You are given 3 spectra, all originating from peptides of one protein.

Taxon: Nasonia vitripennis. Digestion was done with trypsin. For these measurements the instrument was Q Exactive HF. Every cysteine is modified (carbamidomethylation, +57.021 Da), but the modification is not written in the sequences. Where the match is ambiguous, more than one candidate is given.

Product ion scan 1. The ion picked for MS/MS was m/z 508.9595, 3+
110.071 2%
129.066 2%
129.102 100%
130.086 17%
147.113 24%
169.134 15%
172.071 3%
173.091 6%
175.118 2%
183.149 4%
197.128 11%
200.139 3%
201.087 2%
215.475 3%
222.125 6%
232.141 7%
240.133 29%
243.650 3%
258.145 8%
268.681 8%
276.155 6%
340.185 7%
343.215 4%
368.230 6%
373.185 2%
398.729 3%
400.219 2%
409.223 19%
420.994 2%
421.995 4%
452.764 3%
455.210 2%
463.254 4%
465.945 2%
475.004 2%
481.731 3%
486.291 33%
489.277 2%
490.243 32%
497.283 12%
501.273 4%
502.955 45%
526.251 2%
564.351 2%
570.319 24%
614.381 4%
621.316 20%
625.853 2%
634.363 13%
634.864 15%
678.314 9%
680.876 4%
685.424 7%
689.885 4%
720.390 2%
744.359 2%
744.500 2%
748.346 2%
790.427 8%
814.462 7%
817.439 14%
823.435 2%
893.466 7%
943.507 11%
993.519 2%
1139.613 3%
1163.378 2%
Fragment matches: 147.113 [y1 +K], 276.155 [y2 +E], 486.291 [y4 +PL], 243.650 [y4^2], 614.381 [y5 +K], 685.424 [y6 +A], 343.215 [y6^2], 814.462 [y7 +E], 943.507 [y8 +E], 570.319 [y10^2 +PV], 634.363 [y11^2 +K], 465.945 [y12^3 +K], 258.145 [b2 +EK], 689.885 [b12^2], 129.102 [y1-18], 130.086 [y1-17], 398.729 [y7-18^2], 463.254 [y8-18^2], 625.853 [y11-17^2], 240.133 [b2-18], 368.230 [b3-18], 564.351 [b5-18], 893.466 [b8-18], 680.876 [b12-18^2], 502.955 [prec-18^3], 169.134 [int. PV-28], 173.091 [int. EA-28], 197.128 [int. PV], 200.139 [int. AK], 201.087 [int. EA], 340.185 [int. PLE], 455.210 [int. PVEE], 526.251 [int. PVEEA], 634.864 [y11^2+i]
Rank 1: EKKPVEEAKPLEK [very high]

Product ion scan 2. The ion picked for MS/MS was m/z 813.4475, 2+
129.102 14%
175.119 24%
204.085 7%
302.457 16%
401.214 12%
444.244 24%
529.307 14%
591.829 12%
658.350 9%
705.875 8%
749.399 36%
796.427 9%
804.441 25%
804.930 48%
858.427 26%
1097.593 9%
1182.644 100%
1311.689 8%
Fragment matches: 175.119 [y1 +R], 401.214 [y3 +PE], 529.307 [y4 +K], 658.350 [y5 +E], 858.427 [y7 +AE], 1182.644 [y10 +PVK], 591.829 [y10^2], 1311.689 [y11 +E], 705.875 [y12^2 +V], 749.399 [y13^2 +S], 444.244 [b4], 1097.593 [b10], 804.441 [prec-18^2], 804.930 [prec-17^2]
Rank 1: KSVEPVKAEEKPER [very high]

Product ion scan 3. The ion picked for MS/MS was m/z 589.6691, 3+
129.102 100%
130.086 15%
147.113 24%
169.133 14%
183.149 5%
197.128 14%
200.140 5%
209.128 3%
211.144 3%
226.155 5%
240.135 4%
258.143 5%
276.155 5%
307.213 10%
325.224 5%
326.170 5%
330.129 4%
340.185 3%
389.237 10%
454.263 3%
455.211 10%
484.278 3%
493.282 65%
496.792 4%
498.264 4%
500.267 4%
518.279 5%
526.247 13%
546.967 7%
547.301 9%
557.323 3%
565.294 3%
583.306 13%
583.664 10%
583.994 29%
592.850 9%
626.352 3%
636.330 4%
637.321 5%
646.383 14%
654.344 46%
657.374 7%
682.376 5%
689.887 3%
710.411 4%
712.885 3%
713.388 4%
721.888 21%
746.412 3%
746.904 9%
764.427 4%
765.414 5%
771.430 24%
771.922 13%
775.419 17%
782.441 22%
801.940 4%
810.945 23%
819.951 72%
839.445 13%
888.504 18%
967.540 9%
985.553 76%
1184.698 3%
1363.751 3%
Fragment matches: 147.113 [y1 +K], 276.155 [y2 +E], 389.237 [y3 +L], 518.279 [y4 +E], 646.383 [y5 +K], 775.419 [y6 +E], 888.504 [y7 +L], 985.553 [y8 +P], 493.282 [y8^2], 557.323 [y9^2 +K], 1184.698 [y10 +A], 592.850 [y10^2], 657.374 [y11^2 +E], 721.888 [y12^2 +E], 771.430 [y13^2 +V], 819.951 [y14^2 +P], 546.967 [y14^3], 226.155 [b2 +KP], 325.224 [b3 +V], 454.263 [b4 +E], 583.306 [b5 +E], 654.344 [b6 +A], 782.441 [b7 +K], 496.792 [b9^2 +PL], 689.887 [b12^2 +EKE], 746.412 [b13^2 +L], 810.945 [b14^2 +E], 129.102 [y1-18], 130.086 [y1-17], 258.143 [y2-18], 500.267 [y4-18], 967.540 [y8-18], 484.278 [y8-18^2], 712.885 [y12-18^2], 713.388 [y12-17^2], 209.128 [b2-17], 307.213 [b3-18], 565.294 [b5-18], 636.330 [b6-18], 637.321 [b6-17], 764.427 [b7-18], 765.414 [b7-17], 801.940 [b14-18^2], 626.352 [a6], 583.664 [prec-18^3], 583.994 [prec-17^3], 169.133 [int. PV-28], 183.149 [int. PL-28], 197.128 [int. PV], 200.140 [int. AK], 211.144 [int. PL], 326.170 [int. PVE], 330.129 [int. EEA], 340.185 [int. PLE], 455.211 [int. PVEE], 526.247 [int. PVEEA], 710.411 [int. PLEKEL], 547.301 [y14^3+i]
Rank 1: KPVEEAKPLEKELEK [very high]

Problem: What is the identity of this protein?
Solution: Uncharacterized protein (A0A7M7IMA8).

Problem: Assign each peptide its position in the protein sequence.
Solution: KSVEPVKAEEKPER (200-213), EKKPVEEAKPLEK (224-236), KPVEEAKPLEKELEK (226-240).

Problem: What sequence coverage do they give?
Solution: The sequence coverage is 31 of 524 residues, equal to 6%.